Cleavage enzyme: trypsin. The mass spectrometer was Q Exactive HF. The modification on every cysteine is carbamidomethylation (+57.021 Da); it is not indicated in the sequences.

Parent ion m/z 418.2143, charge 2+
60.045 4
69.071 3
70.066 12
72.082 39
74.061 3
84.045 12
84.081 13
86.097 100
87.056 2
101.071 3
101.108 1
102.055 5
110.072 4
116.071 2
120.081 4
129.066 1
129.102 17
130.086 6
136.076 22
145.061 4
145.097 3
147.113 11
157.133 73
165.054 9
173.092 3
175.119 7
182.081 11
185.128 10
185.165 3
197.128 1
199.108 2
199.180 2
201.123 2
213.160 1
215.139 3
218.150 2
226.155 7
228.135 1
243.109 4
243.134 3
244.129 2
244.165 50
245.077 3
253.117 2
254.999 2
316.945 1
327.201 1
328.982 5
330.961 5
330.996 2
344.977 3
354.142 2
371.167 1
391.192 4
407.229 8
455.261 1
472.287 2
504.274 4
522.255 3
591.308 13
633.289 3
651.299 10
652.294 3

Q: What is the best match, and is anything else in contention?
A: AIEDYPK
Confidence in the match: firm, 99%

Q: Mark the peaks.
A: 86.097 (imm L/I) | 157.133 (a2) | 244.165 (y2) | 136.076 (imm Y) | 129.102 (y1-H2O) | 84.081 (imm K-NH3) | 70.066 (imm P) | 84.045 (imm E-H2O) | 147.113 (y1) | 651.299 (y5) | 185.128 (b2) | 407.229 (y3) | 226.155 (y2-H2O) | 130.086 (y1-NH3) | 102.055 (imm E) | 522.255 (y4) | 633.289 (y5-H2O) | 245.077 (internal ED) | 215.139 (internal IE-CO) | 243.134 (internal IE) | 253.117 (y4-NH3²⁺) | 101.108 (imm K)